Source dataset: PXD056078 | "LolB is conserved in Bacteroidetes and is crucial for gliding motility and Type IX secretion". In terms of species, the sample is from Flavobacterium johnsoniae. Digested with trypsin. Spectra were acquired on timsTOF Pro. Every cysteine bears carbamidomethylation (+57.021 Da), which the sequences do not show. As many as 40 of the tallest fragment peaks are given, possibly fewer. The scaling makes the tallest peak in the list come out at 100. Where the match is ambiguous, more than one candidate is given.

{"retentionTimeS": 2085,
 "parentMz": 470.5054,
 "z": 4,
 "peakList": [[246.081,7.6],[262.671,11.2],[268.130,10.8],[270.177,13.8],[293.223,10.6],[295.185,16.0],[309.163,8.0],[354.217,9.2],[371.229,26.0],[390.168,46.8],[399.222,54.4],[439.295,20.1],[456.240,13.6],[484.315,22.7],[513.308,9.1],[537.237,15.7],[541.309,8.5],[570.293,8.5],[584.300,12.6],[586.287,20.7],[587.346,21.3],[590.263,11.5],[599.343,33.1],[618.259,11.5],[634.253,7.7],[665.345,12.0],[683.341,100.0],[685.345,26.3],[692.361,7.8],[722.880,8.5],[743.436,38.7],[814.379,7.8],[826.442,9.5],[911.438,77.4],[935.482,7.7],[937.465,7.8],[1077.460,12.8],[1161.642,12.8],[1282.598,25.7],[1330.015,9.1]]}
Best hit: IKELLDAGKPMPEYFK [very strong, 99%]
Modified residues: none
Calculated monoisotopic mass: 1877.9961 Da
Mass error: -1.9 ppm
Explained intensity: 47%
Backbone bonds with an ion: 8 of 15
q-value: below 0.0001
Source protein: Fumarate hydratase class I (SAMN05444388_10878, A0A1M5RAY2)
Location: 396-411
Order taken from the database: I1-E3, A7-K9, E13-K16
Assigned peaks:
y5+	683.341
y7+	911.438
int(PEY)	390.168
b3+	371.229
y11+	1282.598
b4+	484.315
y4+	586.287
int(PEYF)	537.237
y10++	584.300
int(PMPEY)	618.259
int(AGKP)	354.217
y6+	814.379